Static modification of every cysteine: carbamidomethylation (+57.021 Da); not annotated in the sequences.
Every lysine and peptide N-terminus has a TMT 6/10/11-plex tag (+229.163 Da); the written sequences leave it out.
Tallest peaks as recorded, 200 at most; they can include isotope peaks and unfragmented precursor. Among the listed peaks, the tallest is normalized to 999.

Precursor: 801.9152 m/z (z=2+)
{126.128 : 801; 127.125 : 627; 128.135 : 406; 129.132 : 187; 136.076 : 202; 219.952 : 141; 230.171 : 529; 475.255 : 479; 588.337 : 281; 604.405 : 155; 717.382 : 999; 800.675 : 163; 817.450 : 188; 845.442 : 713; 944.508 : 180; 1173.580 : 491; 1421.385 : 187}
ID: MNLEQVNDAINL, firm, 99%
Modifications: only the fixed ones
Elemental formula: C65[13C]4H116N17[15N]O23S
Mass error: -7.9 ppm
Intensity explained: 87%
Bonds covered: 6 of 11
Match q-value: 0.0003
Taxon: Danio rerio
Termini: one end was not made by the enzyme
Stretches of unproven order: M1-N2, N7-D8, A9-L12
Fragment assignments: b2+ 475.255 | b3+ 588.337 | b4+ 717.382 | b5+ 845.442 | b6+ 944.508 | b8+ 1173.580 | a5+ 817.450 | tag ion 230.171 | tag reporter 126.128 | tag reporter 127.125 | tag reporter 128.135 | tag reporter 129.132

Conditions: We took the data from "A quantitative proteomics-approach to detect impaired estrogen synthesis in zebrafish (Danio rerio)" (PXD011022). This one is from Danio rerio. The digest was prepared with trypsin. Measurements were performed with Q Exactive as the instrument.